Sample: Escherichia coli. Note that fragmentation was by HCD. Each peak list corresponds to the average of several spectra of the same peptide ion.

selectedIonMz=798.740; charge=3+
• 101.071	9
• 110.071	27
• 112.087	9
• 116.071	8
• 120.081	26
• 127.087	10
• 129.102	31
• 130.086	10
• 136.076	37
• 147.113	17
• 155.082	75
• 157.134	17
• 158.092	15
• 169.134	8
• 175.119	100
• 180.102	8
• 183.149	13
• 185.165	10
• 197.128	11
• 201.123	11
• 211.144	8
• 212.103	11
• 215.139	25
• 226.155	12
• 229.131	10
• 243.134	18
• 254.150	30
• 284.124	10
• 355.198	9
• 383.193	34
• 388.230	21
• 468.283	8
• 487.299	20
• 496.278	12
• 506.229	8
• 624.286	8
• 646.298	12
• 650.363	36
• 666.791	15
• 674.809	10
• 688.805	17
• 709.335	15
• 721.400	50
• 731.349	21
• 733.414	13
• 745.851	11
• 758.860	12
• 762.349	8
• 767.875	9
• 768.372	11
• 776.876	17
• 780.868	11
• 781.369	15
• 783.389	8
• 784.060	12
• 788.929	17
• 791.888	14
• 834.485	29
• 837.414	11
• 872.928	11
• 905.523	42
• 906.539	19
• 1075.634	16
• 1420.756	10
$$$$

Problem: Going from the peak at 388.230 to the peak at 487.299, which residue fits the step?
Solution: They sit 99.069 apart, and that matches valine (V) (residue mass 99.068).

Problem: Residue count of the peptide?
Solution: Its length is 24 residues.

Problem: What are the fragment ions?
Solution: 175.12 is y1+ +R; 388.23 is y4+ +AAA; 487.30 is y5+ +V; 650.36 is y6+ +Y; 721.40 is y7+ +A; 834.49 is y8+ +L; 905.52 is y9+ +A; 1075.63 is y11+ +GI; 155.08 is b2+ +PG; 254.15 is b3+ +V; 383.19 is b4+ +E; 496.28 is b5+ +L; 762.35 is b7+ +VE(k); 158.09 is y1-NH3+; 229.13 is y2-NH3+; 127.09 is a2+; 226.16 is a3+; 355.20 is a4+; 468.28 is a5+; 215.14 is int. EL-CO; 243.13 is int. EL; 112.09 is Imm-R-NH3; 136.08 is Imm-Y; 906.54 is y9+ M+1

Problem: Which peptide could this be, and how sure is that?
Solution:
1. PGVELVEPTSGNTGIALAYVAAAR, carrying a potassium ion in place of a proton (+37.956 Da) at an undetermined site: confident

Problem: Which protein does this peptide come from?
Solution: Cysteine synthase A (cysK, P0ABK5), residues 61 to 84.

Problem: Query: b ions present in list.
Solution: b2, b3, b4, b5 and b7.

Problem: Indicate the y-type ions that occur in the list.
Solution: y1, y4, y5, y6, y7, y8, y9 and y11.